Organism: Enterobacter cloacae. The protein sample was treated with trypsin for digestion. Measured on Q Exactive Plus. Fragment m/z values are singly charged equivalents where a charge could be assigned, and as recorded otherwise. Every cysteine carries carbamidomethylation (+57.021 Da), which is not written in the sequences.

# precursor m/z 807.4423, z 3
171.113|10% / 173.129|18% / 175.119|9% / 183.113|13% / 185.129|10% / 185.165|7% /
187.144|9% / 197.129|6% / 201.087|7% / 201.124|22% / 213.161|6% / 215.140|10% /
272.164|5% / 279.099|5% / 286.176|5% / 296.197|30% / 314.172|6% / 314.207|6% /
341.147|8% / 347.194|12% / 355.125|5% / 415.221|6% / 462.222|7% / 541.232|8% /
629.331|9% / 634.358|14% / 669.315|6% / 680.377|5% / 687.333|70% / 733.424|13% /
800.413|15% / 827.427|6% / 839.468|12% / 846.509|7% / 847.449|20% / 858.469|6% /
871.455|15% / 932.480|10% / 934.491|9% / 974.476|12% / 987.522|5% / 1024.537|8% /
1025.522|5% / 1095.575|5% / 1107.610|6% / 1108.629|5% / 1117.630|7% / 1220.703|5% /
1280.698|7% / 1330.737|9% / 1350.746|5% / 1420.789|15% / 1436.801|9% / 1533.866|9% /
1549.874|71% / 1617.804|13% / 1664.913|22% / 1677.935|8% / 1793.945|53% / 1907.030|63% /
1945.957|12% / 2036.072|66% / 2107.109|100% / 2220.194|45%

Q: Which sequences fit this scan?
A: VTLAELEDIRPGAALALPQDAEK
Reliability: 0.99

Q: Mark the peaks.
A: 2107.109 [y20] | 1549.874 [b15] | 687.333 [y6] | 2036.072 [y19] | 1907.030 [y18] | 1793.945 [y17] | 2220.194 [y21] | 296.197 [b3-18] | 201.124 [b2] | 1664.913 [y16] | 173.129 [a2] | 800.413 [y7] | 871.455 [b8] | 183.113 [b2-18] | 347.194 [y3] | 215.140 [internal-TL] | 185.129 [internal-LA] | 1436.801 [b14] | 187.144 [internal-TL-28] | 341.147 [internal-PQD] | 1280.698 [y13] | 462.222 [y4] | 201.087 [internal-AE] | 314.172 [internal-LAE] | 669.315 [y6-18] | 415.221 [internal-TLAE] | 197.129 [internal-TL-18] | 314.207 [b3] | 286.176 [internal-TLA]

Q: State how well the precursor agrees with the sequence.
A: Compared with the calculated m/z (807.4392), the error amounts to +3.8 ppm.

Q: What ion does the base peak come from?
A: mz=2107.109; ion=y20; description=the last 20 residues (AELEDIRPGAALALPQDAEK), charge 1+

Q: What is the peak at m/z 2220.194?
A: m/z 2220.194 is labelled y21, which refers to the last 21 residues (LAELEDIRPGAALALPQDAEK), charge 1+.

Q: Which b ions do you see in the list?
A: b2, b3, b8, b14 and b15.